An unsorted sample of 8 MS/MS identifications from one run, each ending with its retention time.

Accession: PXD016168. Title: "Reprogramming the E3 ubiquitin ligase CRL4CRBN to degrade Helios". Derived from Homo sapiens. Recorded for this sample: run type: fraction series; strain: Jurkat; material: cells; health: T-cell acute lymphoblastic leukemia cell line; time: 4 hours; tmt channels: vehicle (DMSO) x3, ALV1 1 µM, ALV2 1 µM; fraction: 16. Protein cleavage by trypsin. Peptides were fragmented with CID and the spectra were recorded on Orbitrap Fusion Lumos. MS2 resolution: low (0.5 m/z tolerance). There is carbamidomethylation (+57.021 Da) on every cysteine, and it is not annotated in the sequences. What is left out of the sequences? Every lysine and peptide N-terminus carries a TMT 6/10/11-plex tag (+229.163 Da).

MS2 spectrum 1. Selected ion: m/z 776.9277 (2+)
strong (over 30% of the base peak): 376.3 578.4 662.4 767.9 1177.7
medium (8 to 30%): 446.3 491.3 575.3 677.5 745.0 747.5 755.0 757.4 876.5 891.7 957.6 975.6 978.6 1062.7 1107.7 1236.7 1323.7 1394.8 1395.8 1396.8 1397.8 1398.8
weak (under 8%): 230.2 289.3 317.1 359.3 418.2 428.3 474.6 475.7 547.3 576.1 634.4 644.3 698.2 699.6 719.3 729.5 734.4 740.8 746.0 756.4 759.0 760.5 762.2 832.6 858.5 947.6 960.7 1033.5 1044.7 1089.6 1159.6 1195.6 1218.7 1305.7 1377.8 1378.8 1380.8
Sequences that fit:
1. SEESITVSDK (confidence 99%)
Fragment annotation: 289.3 a1, 317.1 b1, 359.3 y1-NH3, 376.3 y1, 418.2 a2, 428.3 b2-H2O, 446.3 b2, 491.3 y2, 547.3 a3, 575.3 b3, 576.1 b3 13C, 578.4 y3, 634.4 a4, 644.3 b4-H2O, 662.4 b4, 677.5 y4, 747.5 a5, 757.4 b5-H2O, 760.5 y5-H2O, 767.9 p-H2O++, 858.5 b6-H2O, 876.5 b6, 891.7 y6, 947.6 a7, 957.6 b7-H2O, 960.7 y7-H2O, 975.6 b7, 978.6 y7, 1044.7 b8-H2O, 1062.7 b8, 1089.6 y8-H2O, 1107.7 y8, 1159.6 b9-H2O, 1177.7 b9, 1218.7 y9-H2O, 1236.7 y9
tR = 40.8 min

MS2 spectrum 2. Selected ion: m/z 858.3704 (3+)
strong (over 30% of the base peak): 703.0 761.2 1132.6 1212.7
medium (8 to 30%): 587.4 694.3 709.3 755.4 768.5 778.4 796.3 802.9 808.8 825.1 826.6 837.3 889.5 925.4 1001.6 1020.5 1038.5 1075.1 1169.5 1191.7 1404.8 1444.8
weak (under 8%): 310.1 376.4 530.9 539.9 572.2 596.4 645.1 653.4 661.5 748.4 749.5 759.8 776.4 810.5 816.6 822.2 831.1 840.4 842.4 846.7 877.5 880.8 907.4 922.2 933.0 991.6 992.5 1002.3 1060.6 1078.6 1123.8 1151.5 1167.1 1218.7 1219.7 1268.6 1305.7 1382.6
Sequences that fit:
1. GWSTSENSLNVMLESHM(+15.99)DCM (confidence 98%)
Fragment annotation: 310.1 y2, 572.2 y4, 653.4 b10++, 661.5 b4, 703.0 b11++, 709.3 y5, 768.5 b12++, 796.3 y6, 825.1 b13++, 877.5 b6, 889.5 b14++, 907.4 y7-H2O, 925.4 y7, 933.0 b15++, 991.6 b7, 1001.6 b16++, 1020.5 y8-H2O, 1038.5 y8, 1060.6 b8-H2O, 1075.1 b17++, 1078.6 b8, 1132.6 b18++, 1151.5 y9-H2O, 1169.5 y9, 1191.7 b9, 1212.7 b19++, 1268.6 y10, 1305.7 b10, 1382.6 y11, 1404.8 b11
tR = 162.2 min

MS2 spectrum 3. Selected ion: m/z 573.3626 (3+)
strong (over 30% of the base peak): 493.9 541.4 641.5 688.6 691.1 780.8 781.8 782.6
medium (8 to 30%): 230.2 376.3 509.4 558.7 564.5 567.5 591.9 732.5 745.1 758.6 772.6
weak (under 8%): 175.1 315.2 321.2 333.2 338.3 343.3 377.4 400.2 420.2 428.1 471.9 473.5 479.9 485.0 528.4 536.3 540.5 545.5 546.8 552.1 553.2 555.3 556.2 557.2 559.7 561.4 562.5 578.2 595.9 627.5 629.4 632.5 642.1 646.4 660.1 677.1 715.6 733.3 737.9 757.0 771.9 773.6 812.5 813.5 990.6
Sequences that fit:
1. IGQTKPVVVYR (confidence 99%)
Fragment annotation: 175.1 y1, 321.2 y2-NH3, 338.3 y2, 343.3 b1, 400.2 b2, 420.2 y3-NH3, 493.9 b5++, 528.4 b3, 536.3 y4, 545.5 y7++, 567.5 p-H2O+++, 591.9 b7++, 595.9 y8++, 629.4 b4, 641.5 b8++, 660.1 y9++, 688.6 y10++, 691.1 b9++, 732.5 y6, 733.3 y6 13C, 772.6 b10++
tR = 65.2 min

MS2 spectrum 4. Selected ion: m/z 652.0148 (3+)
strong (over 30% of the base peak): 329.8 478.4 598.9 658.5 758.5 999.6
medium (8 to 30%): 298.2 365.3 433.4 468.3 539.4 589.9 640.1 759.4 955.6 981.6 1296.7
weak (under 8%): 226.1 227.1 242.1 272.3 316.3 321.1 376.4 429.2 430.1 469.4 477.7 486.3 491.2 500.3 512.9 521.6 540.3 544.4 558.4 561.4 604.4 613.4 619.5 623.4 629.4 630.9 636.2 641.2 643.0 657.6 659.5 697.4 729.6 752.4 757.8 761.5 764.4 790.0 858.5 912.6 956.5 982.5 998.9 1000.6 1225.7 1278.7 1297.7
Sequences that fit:
1. VNDAEPGSPEAPQGK (confidence 99%)
Fragment annotation: 329.8 y4++, 365.3 y5++, 376.4 y1, 433.4 y2, 478.4 y7++, 500.3 b8++, 544.4 y3-NH3, 558.4 b3, 561.4 y3, 589.9 y10-H2O++, 598.9 y10++, 604.4 b10-H2O++, 613.4 b10++, 629.4 b4, 640.1 b11-H2O++, 658.5 y4, 659.5 y4 13C, 729.6 y5, 752.4 b13-H2O++, 758.5 b5, 759.4 b5 13C, 761.5 b13++, 790.0 b14++, 858.5 y6, 912.6 b7, 955.6 y7, 956.5 y7 13C, 981.6 b8-H2O, 999.6 b8, 1000.6 b8 13C, 1225.7 b10, 1278.7 b11-H2O, 1296.7 b11, 1297.7 b11 13C
tR = 36.2 min

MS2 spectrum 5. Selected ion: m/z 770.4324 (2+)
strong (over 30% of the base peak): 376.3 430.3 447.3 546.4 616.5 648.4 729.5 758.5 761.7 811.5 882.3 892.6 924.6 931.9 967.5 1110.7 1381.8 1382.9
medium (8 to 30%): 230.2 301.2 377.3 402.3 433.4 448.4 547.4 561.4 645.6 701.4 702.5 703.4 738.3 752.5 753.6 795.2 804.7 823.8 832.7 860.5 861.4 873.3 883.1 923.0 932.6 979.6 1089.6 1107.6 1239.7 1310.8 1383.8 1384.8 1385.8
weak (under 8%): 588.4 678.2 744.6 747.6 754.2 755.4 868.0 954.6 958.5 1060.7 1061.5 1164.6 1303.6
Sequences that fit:
1. AEWLYSQGK (confidence 99%)
Fragment annotation: 301.2 b1, 376.3 y1, 377.3 y1 13C, 402.3 a2, 430.3 b2, 433.4 y2, 561.4 y3, 588.4 a3, 616.5 b3, 648.4 y4, 729.5 b4, 761.7 p-H2O++, 811.5 y5, 892.6 b5, 924.6 y6, 979.6 b6, 1089.6 b7-H2O, 1107.6 b7, 1110.7 y7, 1164.6 b8, 1239.7 y8
tR = 92.7 min

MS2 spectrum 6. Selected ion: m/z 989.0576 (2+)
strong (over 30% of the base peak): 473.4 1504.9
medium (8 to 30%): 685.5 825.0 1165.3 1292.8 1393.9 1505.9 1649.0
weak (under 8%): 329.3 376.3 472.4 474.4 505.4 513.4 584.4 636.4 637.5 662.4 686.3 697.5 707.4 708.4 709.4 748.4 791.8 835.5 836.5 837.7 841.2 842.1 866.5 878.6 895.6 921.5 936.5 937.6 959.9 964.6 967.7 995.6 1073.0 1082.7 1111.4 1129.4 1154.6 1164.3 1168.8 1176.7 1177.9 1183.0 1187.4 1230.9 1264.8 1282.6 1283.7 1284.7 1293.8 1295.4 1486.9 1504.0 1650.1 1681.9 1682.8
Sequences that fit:
1. VPSAPGQESPIPDPK (confidence 99%)
Fragment annotation: 329.3 b1, 376.3 y1, 473.4 y2, 474.4 y2 13C, 584.4 b4, 685.5 y4, 697.5 y11++, 825.0 y14++, 895.6 y6, 964.6 y7-H2O, 995.6 b8, 1082.7 b9, 1292.8 b11, 1293.8 b11 13C, 1393.9 y11, 1504.9 b13, 1505.9 b13 13C, 1649.0 y14, 1650.1 y14 13C
tR = 90.7 min

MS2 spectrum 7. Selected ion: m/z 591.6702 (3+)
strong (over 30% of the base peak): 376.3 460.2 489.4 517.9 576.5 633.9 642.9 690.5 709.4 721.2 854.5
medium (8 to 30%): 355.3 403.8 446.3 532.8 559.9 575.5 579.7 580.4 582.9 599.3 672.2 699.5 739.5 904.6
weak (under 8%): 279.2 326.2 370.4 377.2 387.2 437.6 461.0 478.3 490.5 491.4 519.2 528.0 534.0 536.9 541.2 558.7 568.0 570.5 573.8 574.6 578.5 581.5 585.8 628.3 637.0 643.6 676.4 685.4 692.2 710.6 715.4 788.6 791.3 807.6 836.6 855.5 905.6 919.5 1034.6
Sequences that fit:
1. HVDQPIDYSLK (confidence 99%)
Fragment annotation: 355.3 b4++, 376.3 y1, 377.2 y1 13C, 403.8 b5++, 460.2 b6++, 489.4 y2, 490.5 y2 13C, 517.9 b7++, 532.8 y7++, 576.5 y3, 599.3 b8++, 633.9 b9-H2O++, 642.9 b9++, 690.5 b10-H2O++, 699.5 b10++, 709.4 b4, 710.6 b4 13C, 739.5 y4, 854.5 y5, 855.5 y5 13C, 919.5 b6, 1034.6 b7
tR = 66.3 min

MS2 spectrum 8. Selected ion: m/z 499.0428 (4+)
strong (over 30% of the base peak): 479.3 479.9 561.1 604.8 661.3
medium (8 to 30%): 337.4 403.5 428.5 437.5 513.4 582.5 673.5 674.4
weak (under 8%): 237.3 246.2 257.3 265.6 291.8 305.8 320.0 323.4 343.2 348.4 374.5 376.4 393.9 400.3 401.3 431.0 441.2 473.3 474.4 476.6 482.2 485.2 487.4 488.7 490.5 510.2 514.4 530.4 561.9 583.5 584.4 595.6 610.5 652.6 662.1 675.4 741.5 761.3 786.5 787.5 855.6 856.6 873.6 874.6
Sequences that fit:
1. GLICISYPLHHPK (confidence 99%)
Fragment annotation: 237.3 y2++, 337.4 b4++, 400.3 b2, 401.3 b2 13C, 403.5 y8+++, 428.5 b6-H2O++, 437.5 b6++, 473.3 y2, 479.3 y6++, 513.4 b3, 514.4 b3 13C, 561.1 y7++, 604.8 y8++, 661.3 y9++, 673.5 b4, 786.5 b5, 787.5 b5 13C, 855.6 b6-H2O, 873.6 b6
tR = 92.0 min